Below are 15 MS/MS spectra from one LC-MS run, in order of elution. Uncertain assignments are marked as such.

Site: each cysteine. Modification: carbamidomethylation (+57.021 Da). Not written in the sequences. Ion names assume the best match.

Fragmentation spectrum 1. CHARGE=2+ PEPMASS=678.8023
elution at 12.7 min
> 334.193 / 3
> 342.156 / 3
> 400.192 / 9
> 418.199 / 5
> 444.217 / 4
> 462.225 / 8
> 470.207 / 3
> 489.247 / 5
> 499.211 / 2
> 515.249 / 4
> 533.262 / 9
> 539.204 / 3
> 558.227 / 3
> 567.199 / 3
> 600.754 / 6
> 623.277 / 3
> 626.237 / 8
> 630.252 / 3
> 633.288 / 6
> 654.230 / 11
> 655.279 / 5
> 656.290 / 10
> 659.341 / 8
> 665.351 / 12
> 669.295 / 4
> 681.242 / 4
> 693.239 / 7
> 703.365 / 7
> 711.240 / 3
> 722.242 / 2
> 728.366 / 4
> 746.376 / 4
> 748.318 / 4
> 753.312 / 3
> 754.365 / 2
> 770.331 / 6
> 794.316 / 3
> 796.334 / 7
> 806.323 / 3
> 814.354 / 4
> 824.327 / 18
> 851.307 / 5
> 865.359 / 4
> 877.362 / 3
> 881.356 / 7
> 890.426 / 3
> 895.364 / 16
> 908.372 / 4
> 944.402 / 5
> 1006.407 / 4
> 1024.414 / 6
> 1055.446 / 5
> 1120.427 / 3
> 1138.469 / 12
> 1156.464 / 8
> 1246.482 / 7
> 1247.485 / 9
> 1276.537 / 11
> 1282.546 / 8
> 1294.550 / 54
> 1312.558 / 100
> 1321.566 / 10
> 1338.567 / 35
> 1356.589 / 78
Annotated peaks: 462.225: y4, 533.262: y5, 703.365: y7, 600.754: y11++, 567.199: b5, 654.230: b6, 711.240: b7, 824.327: b8, 895.364: b9, 1024.414: b10, 444.217: y4-H2O, 515.249: y5-H2O, 1282.546: y12-NH3, 693.239: b7-H2O, 806.323: b8-H2O, 877.362: b9-H2O, 1006.407: b10-H2O, 796.334: a8, 1356.589: precursor
Rank 1: GVQEESGLAETGR plus an aluminium ion in place of three protons (+23.958 Da), site not determined
Confidence: 90%

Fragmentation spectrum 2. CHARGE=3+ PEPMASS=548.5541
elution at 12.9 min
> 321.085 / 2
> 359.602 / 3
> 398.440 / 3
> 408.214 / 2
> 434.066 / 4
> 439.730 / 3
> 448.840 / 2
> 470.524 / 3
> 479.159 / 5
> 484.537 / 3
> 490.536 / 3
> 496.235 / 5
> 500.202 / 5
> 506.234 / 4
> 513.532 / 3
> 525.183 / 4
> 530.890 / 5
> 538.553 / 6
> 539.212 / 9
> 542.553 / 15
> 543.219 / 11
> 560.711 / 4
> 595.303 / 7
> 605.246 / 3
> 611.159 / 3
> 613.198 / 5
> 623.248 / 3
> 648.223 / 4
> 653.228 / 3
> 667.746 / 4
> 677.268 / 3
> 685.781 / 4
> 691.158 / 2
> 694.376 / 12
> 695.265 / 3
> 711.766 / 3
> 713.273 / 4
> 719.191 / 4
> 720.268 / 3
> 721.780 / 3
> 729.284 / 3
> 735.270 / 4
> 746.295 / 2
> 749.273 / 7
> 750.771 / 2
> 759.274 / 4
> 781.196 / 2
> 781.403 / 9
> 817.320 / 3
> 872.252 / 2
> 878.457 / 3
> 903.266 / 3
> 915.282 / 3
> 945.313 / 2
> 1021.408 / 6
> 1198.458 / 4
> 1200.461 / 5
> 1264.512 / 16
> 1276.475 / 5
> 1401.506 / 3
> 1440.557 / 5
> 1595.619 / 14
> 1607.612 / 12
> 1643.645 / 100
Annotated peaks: 496.235: y4, 595.303: y5, 694.376: y6, 781.403: y7, 878.457: y8, 439.730: y8++, 434.066: b4, 525.183: b11++, 667.746: b14++, 749.273: b15++, 542.553: precursor-H2O+++, 1643.645: precursor
Rank 1: DAGHSASSPSVVEGYK with an iron(III) ion in place of three protons (+52.911 Da); the site is not settled
Confidence: 90%

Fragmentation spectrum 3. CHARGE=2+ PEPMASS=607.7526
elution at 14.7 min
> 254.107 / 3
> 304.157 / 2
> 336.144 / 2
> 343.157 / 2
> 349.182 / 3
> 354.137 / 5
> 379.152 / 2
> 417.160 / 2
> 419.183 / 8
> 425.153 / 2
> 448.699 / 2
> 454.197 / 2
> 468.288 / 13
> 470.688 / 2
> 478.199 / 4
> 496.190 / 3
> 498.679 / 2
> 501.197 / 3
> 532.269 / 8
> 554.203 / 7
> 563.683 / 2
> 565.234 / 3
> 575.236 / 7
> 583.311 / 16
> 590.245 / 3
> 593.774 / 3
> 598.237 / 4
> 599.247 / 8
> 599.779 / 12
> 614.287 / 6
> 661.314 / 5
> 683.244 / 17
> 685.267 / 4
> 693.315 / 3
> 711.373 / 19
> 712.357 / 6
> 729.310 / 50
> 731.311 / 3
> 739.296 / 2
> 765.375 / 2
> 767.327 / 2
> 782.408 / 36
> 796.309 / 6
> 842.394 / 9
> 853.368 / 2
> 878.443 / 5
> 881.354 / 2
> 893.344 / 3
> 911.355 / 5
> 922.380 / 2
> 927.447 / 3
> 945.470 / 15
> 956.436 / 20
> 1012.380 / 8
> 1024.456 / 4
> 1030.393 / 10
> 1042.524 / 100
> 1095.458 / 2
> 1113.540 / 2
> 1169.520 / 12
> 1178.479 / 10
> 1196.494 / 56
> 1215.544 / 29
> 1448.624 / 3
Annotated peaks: 304.157: y2, 419.183: y3, 532.269: y4, 661.314: y5, 1030.393: y8, 425.153: b4, 554.203: b5, 683.244: b6, 911.355: b8, 1012.380: y8-H2O, 893.344: b8-H2O, 599.247: precursor-NH3++
Rank 1: ALSEEEIDER + an aluminium ion in place of three protons (+23.958 Da) (site open)
Confidence: 40%

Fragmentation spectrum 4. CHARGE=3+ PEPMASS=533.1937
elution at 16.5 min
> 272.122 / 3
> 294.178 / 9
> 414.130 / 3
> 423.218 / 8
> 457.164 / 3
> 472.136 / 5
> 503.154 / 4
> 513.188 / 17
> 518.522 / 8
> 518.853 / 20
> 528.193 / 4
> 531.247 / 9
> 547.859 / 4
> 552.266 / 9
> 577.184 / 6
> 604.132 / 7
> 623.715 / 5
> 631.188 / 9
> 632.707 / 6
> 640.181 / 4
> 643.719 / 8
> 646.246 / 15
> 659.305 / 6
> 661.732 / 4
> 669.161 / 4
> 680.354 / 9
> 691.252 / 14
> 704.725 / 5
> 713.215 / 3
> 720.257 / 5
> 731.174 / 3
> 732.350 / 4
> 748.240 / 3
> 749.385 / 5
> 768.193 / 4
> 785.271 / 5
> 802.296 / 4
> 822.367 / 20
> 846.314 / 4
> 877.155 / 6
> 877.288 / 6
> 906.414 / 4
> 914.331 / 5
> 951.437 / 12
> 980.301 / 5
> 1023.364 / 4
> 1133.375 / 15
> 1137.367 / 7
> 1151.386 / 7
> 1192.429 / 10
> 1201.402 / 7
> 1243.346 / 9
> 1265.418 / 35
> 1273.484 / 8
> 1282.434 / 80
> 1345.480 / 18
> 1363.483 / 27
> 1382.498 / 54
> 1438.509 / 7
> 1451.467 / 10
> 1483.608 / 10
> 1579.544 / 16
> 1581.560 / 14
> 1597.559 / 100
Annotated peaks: 294.178: y2, 423.218: y3, 552.266: y4, 680.354: y5, 1151.386: y8, 1282.434: y9, 691.252: y10++, 1451.467: b11, 822.367: y6-H2O, 951.437: y7-H2O, 1133.375: y8-H2O, 1265.418: y9-NH3, 632.707: y9-H2O++, 1363.483: y10-H2O
Rank 1: DTVMEECKEEFK with an iron(III) ion in place of three protons (+52.911 Da); the site is not settled
Confidence: 90%

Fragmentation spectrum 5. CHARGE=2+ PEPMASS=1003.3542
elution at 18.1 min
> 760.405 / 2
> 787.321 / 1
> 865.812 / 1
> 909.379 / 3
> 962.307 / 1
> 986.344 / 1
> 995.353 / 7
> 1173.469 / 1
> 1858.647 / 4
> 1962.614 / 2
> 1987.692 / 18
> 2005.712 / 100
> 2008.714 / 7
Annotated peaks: 909.379: y8, 787.321: b7, 1858.647: b17, 2005.712: precursor
Rank 1: QSEQQEGEGAPAETYAEE and an iron(III) ion in place of three protons (+52.911 Da), position not fixed by the fragments
Confidence: 40%

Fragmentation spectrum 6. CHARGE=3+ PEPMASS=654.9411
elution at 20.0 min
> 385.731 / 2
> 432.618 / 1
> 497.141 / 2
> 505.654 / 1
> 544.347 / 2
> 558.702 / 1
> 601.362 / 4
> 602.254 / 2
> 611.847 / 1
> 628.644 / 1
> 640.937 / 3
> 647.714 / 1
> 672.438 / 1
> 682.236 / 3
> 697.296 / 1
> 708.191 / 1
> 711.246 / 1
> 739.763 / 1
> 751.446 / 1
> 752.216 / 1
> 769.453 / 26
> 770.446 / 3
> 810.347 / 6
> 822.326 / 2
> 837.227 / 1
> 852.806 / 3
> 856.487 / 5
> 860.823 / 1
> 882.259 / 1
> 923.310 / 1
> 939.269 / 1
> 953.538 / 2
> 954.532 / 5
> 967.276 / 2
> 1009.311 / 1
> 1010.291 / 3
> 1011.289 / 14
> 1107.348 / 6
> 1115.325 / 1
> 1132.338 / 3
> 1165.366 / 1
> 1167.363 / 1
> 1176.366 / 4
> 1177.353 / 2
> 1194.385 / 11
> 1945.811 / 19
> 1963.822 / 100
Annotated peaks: 544.347: y6, 601.362: y7, 769.453: y9, 856.487: y10, 953.538: y11, 697.296: y14++, 602.254: y18+++, 752.216: b7, 1010.291: b9, 1107.348: b10, 1194.385: b11, 1176.366: b11-H2O, 1177.353: b11-NH3
Rank 1: TGGEPQEEEPSPAGGVGALK, carrying an iron(III) ion in place of three protons (+52.911 Da) at an undetermined site
Confidence: 40%

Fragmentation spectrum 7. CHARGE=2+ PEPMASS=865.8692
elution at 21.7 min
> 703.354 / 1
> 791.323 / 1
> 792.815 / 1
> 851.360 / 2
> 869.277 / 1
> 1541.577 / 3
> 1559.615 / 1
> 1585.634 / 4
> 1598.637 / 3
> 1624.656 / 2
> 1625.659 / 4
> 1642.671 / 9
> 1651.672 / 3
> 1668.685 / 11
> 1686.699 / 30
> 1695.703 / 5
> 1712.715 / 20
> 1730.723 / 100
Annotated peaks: 703.354: y6, 1642.671: y15-NH3, 1730.723: precursor
Rank 1: ATTEESLATANAELEK + an iron(III) ion in place of three protons (+52.911 Da) (site open)
Confidence: 40%

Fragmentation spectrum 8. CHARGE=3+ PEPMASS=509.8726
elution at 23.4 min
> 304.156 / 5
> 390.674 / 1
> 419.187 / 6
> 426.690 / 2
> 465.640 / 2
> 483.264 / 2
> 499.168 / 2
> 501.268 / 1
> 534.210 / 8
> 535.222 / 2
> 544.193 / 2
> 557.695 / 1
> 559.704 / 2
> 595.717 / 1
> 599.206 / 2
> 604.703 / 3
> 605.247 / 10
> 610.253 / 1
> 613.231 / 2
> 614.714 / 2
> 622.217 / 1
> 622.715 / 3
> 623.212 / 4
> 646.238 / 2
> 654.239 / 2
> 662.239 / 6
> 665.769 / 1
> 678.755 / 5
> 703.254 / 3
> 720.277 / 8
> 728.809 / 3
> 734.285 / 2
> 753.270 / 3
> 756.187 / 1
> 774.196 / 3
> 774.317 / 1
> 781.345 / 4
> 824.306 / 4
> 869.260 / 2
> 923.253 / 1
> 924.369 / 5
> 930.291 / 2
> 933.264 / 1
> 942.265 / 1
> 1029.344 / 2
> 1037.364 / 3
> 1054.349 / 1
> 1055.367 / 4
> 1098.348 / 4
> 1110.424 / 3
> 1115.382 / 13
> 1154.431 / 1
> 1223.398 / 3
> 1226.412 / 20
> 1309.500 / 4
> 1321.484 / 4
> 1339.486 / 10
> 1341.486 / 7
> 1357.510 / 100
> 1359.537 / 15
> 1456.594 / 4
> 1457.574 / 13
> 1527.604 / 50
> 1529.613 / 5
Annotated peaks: 304.156: y2, 419.187: y3, 534.210: y4, 605.247: y5, 720.277: y6, 622.715: y11++, 1357.510: y12, 1456.594: y13, 703.254: y6-NH3, 1226.412: y11-H2O, 1339.486: y12-H2O, 1527.604: precursor, 623.212: y11++ isotope
Rank 1: AVLESVGVDADDER + an iron(III) ion in place of three protons (+52.911 Da) (site open)
Confidence: 90%

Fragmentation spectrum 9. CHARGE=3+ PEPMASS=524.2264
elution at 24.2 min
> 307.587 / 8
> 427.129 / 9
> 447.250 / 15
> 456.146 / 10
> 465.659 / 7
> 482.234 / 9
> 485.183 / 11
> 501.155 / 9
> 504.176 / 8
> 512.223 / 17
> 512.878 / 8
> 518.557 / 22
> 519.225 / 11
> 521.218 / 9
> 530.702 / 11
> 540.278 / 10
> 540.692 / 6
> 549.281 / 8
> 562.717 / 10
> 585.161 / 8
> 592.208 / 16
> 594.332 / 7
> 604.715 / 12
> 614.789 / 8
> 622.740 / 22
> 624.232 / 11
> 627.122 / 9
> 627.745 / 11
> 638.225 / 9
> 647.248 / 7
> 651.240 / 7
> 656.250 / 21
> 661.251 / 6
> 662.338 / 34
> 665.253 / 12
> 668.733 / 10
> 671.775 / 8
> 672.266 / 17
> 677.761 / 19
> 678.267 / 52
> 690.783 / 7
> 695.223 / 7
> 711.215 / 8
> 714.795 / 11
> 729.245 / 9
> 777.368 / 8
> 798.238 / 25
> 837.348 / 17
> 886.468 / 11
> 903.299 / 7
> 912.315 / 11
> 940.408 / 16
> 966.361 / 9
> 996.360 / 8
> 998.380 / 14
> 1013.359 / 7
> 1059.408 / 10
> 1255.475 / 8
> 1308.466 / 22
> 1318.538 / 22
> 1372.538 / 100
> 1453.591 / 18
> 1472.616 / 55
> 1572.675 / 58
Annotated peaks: 447.250: y4, 662.338: y6, 777.368: y7, 622.740: y10++, 1372.538: y11, 996.360: b8, 677.761: y11-H2O++, 678.267: y11-NH3++, 1453.591: y12-H2O, 518.557: precursor-NH3+++
Rank 1: VVQWLDDSQQATK and an iron(III) ion in place of three protons (+52.911 Da), position not fixed by the fragments
Confidence: 90%

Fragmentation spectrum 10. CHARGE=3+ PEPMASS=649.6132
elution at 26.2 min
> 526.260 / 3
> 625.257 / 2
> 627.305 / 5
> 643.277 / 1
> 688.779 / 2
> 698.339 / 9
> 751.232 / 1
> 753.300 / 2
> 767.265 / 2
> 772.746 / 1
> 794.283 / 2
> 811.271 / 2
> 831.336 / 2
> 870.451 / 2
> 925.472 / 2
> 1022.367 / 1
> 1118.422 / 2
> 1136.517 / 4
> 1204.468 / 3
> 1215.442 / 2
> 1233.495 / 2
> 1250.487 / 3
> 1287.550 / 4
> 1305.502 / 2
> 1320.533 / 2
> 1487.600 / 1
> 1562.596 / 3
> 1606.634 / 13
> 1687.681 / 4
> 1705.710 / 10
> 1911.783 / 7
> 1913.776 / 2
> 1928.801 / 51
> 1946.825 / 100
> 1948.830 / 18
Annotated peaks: 526.260: y4, 627.305: y5, 698.339: y6, 925.472: y9, 811.271: b7, 1022.367: b9, 1320.533: b13, 1687.681: y16-NH3, 1946.825: precursor
Rank 1: ELVTEADPNGGIATYSTR and an iron(III) ion in place of three protons (+52.911 Da), position not fixed by the fragments
Confidence: 40%

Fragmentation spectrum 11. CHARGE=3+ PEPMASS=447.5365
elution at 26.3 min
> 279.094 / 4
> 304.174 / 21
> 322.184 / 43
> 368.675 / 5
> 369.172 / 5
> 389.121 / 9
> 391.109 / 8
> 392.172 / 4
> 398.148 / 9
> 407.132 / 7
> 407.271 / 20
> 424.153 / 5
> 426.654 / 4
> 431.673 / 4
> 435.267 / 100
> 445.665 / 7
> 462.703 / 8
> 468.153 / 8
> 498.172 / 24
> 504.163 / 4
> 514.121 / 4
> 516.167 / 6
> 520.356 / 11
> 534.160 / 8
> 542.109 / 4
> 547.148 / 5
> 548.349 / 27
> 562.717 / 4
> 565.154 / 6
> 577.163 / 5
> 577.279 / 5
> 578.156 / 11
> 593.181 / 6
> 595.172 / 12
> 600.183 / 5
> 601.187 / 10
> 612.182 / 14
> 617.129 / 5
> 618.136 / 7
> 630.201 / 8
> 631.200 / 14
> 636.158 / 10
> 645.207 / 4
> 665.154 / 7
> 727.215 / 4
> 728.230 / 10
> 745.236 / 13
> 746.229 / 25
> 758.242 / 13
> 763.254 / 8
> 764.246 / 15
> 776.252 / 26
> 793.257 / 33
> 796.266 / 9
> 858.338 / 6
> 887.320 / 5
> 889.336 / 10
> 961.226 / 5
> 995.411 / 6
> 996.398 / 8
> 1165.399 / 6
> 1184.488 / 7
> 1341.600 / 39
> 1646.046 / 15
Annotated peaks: 793.257: y6, 322.184: b3, 435.267: b4, 548.349: b5, 612.182: y5-H2O, 304.174: b3-H2O, 407.271: a4, 520.356: a5
Rank 1: HALIIYDDLSK, carrying an iron(III) ion in place of three protons (+52.911 Da) at an undetermined site
Confidence: 40%

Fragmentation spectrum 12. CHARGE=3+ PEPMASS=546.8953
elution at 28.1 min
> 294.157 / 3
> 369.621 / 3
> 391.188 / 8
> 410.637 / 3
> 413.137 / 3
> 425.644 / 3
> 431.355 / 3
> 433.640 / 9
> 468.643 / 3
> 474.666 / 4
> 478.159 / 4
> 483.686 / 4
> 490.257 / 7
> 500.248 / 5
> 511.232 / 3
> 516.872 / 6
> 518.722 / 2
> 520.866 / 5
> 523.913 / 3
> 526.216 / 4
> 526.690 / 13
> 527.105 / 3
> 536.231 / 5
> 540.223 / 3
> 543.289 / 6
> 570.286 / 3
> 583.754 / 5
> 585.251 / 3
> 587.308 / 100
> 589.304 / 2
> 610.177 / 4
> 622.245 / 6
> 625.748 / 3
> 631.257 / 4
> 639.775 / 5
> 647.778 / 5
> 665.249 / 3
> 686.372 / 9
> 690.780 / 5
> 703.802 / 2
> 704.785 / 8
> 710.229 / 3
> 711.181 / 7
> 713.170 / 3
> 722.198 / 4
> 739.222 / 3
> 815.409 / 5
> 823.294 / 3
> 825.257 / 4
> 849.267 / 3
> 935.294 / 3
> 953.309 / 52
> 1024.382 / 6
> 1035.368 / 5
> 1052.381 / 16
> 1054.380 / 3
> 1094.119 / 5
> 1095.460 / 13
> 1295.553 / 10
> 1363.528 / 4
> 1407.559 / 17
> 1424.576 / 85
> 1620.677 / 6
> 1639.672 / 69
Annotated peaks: 391.188: y3, 490.257: y4, 587.308: y5, 294.157: y5++, 686.372: y6, 1095.460: y9, 583.754: y10++, 1295.553: y11, 1424.576: y12, 953.309: b8, 1052.381: b9, 570.286: y5-NH3, 639.775: y11-NH3++, 1407.559: y12-NH3, 703.802: y12-H2O++, 526.216: b5-H2O, 935.294: b8-H2O, 1035.368: b9-NH3
Rank 1: DVEEANIEVPVTDR with an iron(III) ion in place of three protons (+52.911 Da) (unlocalised)
Confidence: 90%

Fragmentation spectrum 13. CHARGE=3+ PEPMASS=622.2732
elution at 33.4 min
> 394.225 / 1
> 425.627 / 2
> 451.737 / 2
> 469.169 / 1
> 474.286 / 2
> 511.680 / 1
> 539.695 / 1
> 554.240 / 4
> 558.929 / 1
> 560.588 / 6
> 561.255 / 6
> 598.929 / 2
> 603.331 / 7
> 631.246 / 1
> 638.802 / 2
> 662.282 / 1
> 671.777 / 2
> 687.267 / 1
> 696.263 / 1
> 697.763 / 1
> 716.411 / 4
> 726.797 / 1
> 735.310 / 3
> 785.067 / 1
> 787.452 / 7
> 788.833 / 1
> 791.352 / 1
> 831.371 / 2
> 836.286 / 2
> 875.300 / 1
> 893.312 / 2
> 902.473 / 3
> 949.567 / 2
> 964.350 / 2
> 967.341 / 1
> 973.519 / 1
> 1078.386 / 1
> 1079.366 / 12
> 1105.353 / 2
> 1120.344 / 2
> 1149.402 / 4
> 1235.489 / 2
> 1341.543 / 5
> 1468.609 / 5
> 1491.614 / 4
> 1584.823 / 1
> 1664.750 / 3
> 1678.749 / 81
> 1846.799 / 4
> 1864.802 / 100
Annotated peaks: 474.286: y4, 603.331: y5, 716.411: y6, 787.452: y7, 394.225: y7++, 902.473: y8, 451.737: y8++, 973.519: y9, 1468.609: y14, 791.352: y15++, 1678.749: y16, 1078.386: b11, 1149.402: b12, 831.371: y16-NH3++, 1864.802: precursor
Rank 1: ADPIQADAGADALEVIDK, carrying an iron(III) ion in place of three protons (+52.911 Da) at an undetermined site
Confidence: 90%

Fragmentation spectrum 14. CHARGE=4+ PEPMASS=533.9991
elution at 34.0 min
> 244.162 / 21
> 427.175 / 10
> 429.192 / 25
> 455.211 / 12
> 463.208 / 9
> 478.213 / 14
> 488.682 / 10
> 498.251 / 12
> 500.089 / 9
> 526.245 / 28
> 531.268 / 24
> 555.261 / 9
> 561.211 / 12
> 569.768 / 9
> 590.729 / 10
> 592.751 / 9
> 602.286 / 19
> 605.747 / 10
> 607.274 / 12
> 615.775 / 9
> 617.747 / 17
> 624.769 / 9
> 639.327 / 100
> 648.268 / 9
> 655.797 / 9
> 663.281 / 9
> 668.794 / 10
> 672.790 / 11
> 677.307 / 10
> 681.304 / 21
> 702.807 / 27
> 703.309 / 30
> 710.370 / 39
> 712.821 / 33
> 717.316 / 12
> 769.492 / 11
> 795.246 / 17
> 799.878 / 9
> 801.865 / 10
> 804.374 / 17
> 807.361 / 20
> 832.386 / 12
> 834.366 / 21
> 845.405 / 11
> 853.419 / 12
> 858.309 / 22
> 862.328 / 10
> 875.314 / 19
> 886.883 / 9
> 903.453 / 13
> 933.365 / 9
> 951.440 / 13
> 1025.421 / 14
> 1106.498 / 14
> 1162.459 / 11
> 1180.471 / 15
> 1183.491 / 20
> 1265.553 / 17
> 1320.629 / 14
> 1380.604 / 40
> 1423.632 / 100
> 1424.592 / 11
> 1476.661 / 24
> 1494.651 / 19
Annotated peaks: 244.162: y2, 531.268: y5, 1423.632: y14, 1494.651: y15, 804.374: y16++, 429.192: b4, 526.245: b5, 639.327: b6, 710.370: b7, 605.747: y12-NH3++, 703.309: y14-H2O++, 1476.661: y15-H2O, 498.251: a5, 427.175: int. EEAP
Rank 1: VEEAPLAPVTAVVDGTSEAPK with an iron(III) ion in place of three protons (+52.911 Da); the site is not settled
Confidence: 40%

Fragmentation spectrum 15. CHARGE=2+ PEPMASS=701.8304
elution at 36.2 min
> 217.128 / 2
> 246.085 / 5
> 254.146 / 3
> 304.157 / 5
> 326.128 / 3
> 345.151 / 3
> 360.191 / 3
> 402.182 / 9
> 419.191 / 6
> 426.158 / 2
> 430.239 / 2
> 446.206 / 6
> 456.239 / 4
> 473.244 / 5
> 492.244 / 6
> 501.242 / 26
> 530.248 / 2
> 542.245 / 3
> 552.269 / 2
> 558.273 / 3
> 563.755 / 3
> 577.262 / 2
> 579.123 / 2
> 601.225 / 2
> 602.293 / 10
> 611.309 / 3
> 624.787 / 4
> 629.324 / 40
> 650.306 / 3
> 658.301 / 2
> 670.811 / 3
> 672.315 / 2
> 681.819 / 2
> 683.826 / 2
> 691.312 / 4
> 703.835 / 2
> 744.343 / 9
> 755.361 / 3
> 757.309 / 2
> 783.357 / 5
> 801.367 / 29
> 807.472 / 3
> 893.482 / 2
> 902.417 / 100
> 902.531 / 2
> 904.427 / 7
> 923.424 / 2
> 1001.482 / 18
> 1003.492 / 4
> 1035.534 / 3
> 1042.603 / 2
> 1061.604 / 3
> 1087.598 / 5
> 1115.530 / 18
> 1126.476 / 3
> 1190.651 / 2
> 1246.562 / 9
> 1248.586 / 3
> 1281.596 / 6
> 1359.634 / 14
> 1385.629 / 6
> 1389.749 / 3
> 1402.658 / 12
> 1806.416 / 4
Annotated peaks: 304.157: y2, 419.191: y3, 629.324: y5, 744.343: y6, 801.367: y7, 902.417: y8, 1001.482: y9, 1115.530: y10, 558.273: y10++, 1246.562: y11, 402.182: b3, 501.242: b4, 602.293: b5, 611.309: y5-H2O, 783.357: y7-H2O, 492.244: y9-H2O++, 757.309: b7-NH3, 1402.658: precursor, 446.206: int. MNVT
Rank 1: (carb)-IMNVTGDPIDER
Confidence: 85%
Bonds covered: 9 of 11

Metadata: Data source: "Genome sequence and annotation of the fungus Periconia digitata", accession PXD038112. The sample was sourced from Periconia digitata. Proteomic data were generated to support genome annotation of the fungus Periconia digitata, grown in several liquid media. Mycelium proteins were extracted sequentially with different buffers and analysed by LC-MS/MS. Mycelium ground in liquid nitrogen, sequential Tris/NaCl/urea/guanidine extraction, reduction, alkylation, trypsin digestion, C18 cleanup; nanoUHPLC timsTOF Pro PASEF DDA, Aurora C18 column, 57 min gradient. Sample conditions: strain: Y3 (CNCM I-4278); material: mycelium. The sample was digested using trypsin. Recorded on timsTOF Pro.